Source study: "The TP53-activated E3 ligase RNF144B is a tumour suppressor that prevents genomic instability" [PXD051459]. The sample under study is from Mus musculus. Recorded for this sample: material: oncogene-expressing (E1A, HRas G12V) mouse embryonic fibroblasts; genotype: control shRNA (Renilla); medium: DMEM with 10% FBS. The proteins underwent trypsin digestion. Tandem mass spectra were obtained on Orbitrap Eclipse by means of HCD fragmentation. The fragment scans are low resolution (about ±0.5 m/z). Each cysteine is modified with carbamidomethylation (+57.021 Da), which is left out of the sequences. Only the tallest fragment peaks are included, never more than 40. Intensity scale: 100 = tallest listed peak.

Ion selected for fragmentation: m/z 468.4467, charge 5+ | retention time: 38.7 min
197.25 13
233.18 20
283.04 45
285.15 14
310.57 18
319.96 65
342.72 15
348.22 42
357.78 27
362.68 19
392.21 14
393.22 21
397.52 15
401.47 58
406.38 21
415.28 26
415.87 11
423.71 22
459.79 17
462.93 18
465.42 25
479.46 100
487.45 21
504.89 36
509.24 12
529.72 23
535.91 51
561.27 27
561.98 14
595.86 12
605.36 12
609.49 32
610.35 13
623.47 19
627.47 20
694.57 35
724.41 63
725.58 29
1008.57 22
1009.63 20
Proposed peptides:
1. VRHPDSHQLFIGNLPHEVDK, probability 0.99
Modifications: none
Elemental formula: C104H160N32O30
Precursor error: -0.3 ppm
Bonds covered: 10 of 19
Organism: Mus musculus
Identified fragments: 197.25 [b3++], 362.68 [y6++], 393.22 [b3], 415.28 [b7++], 423.71 [y11+++], 479.46 [b8++], 504.89 [y9++], 535.91 [b9++], 561.27 [y10++], 605.36 [b5], 609.49 [b10++], 627.47 [y5], 694.57 [b12++], 724.41 [y6], 725.58 [y6 13C], 1008.57 [y9]